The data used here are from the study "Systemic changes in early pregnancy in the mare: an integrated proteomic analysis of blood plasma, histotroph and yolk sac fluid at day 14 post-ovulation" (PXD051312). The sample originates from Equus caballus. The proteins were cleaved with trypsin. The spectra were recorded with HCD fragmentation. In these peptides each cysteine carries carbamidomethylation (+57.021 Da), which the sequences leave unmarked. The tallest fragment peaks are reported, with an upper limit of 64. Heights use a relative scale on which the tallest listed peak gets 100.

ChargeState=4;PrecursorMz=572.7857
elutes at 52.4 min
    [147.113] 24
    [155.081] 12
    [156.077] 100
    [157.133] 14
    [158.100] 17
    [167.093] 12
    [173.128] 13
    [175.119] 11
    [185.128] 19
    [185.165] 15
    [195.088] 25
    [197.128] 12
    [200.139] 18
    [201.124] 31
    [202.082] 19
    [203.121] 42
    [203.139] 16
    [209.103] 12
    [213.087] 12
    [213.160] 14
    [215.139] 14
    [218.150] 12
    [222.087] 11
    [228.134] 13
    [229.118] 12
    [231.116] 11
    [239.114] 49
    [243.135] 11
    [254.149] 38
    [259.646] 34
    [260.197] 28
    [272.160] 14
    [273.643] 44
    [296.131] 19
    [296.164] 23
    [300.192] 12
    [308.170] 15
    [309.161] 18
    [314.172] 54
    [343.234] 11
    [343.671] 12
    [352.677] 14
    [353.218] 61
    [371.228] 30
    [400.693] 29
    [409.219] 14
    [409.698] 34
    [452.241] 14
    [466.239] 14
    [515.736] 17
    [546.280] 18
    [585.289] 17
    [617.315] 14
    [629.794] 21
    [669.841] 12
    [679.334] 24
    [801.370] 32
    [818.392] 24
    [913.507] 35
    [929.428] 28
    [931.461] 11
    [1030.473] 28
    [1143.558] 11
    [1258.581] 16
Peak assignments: y1 (156.08) | internal-HG-CO (167.09) | internal-IV-CO (185.17) | internal-HG (195.09) | internal-LT-H2O (197.13) | internal-NI-CO (200.14) | internal-DL-CO (201.12) | internal-SN (202.08) | internal-HA (209.10) | internal-IV (213.16) | internal-LT (215.14) | internal-NI (228.13) | internal-DL (229.12) | b2 (239.11) | b5^2+ (273.64) | b3 (296.13) | internal-HGI (308.17) | b6^2+ (309.16) | b7-H2O^2+ (343.67) | b7^2+ (352.68) | b8-H2O^2+ (400.69) | b4 (409.22) | b8^2+ (409.70) | b9^2+ (466.24) | y8^2+ (515.74) | b5 (546.28) | y4 (585.29) | b6 (617.32) | y10^2+ (629.79) | y11^2+ (679.33) | y6 (801.37) | b8 (818.39) | y7 (929.43) | b9 (931.46) | y8 (1030.47) | y9 (1143.56) | y10 (1258.58)
Sequences that fit:
#1 THGIHASNIVDLTQTDRCLH, 99%
Modifications: only the fixed ones
Monoisotopic mass: 2287.1128 Da
Precursor mass error: +0.4 ppm
Share of listed intensity explained: 58%
Backbone bonds with an ion: 15 of 19
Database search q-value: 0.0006
Precursor neutral mass: 2287.114 Da
Cleavage: one end was not made by the enzyme
Order taken from the database: T1-H2, T15-D16, R17-L19